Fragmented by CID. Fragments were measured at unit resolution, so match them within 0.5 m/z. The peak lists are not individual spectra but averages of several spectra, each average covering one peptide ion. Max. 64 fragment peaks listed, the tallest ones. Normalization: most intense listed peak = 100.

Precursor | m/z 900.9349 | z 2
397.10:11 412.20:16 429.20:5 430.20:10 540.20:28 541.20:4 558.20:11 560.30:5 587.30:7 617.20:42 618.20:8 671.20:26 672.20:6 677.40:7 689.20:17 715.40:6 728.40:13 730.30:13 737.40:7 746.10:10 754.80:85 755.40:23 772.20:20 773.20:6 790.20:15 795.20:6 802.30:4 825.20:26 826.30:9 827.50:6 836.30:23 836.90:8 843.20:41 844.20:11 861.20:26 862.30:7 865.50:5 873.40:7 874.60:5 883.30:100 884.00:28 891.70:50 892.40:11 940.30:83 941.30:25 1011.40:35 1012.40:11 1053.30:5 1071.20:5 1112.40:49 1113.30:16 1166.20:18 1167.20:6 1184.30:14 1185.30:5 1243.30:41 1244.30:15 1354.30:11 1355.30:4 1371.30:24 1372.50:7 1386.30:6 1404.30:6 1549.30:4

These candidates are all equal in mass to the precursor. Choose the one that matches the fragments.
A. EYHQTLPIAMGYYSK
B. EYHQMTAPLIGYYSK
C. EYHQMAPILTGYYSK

B

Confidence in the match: 99%
Labelled peaks:
ion	m/z
y3	397.10
y4	560.30
y5	617.20
y6	730.30
y7	843.20
y8	940.30
y9	1011.40
y10	1112.40
y11	1243.30
y12	1371.30
y13(2+)	754.80
y14(2+)	836.30
b3	430.20
b4	558.20
b5	689.20
b6	790.20
b7	861.20
b9	1071.20
b10	1184.30
y7-H2O	825.20
b3-H2O	412.20
b4-H2O	540.20
b5-H2O	671.20
b6-H2O	772.20
b9-H2O	1053.30
b12-H2O	1386.30
prec-H2O(2+)	891.70
y5+i	618.20
y7-H2O+i	826.30
b7+i	862.30
y9+i	1012.40
y10+i	1113.30
b10+i	1185.30
y11+i	1244.30
y12+i	1372.50